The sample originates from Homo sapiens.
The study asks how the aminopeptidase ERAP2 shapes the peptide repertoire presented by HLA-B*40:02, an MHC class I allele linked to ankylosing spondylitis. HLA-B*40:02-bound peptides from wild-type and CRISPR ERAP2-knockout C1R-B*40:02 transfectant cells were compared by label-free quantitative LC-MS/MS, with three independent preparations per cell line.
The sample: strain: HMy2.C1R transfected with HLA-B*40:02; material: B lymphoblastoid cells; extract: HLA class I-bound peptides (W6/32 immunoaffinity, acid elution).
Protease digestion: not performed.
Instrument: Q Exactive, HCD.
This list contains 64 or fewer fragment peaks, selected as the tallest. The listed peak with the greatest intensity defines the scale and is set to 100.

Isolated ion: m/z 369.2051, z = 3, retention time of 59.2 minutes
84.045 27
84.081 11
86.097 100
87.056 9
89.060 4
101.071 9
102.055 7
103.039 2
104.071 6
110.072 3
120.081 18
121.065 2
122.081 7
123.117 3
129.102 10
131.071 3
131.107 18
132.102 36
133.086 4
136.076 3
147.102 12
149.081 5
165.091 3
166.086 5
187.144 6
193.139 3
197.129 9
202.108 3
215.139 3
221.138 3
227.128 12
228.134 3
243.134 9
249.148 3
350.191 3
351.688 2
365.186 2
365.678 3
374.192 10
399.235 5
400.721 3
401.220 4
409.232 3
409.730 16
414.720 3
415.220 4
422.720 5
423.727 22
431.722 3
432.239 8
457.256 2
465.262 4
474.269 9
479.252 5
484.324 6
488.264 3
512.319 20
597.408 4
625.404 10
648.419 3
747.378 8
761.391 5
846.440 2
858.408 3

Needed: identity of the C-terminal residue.
Leucine or isoleucine (L/I).

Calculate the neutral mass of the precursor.
1104.593 Da, calculated as (m/z − 1.00728) × 3.

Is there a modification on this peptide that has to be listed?
Modifications to report: none.

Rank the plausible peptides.
KERGFEVQL (fairly high, 95%)

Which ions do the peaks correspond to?
- 86.097: imm L/I
- 132.102: y1
- 84.045: imm E-H2O
- 423.727: b7^2
- 120.081: imm F
- 84.081: imm K-NH3
- 374.192: b6^2
- 101.071: imm Q
- 243.134: y2-NH3
- 747.378: b6
- 102.055: imm E
- 414.720: b7-H2O^2
- 228.134: internal VQ
- 365.678: b6-NH3^2
- 846.440: b7
- 365.186: b6-H2O^2
- 121.065: b2-NH3^2

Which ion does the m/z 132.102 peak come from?
m/z 132.102 is due to y1, that is, the last residue (L), charge 1+.

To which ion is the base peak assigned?
The ion imm L/I accounts for m/z 86.097: the immonium ion of leucine or isoleucine.

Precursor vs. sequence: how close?
The expected m/z is 369.2049, making the error +0.6 ppm.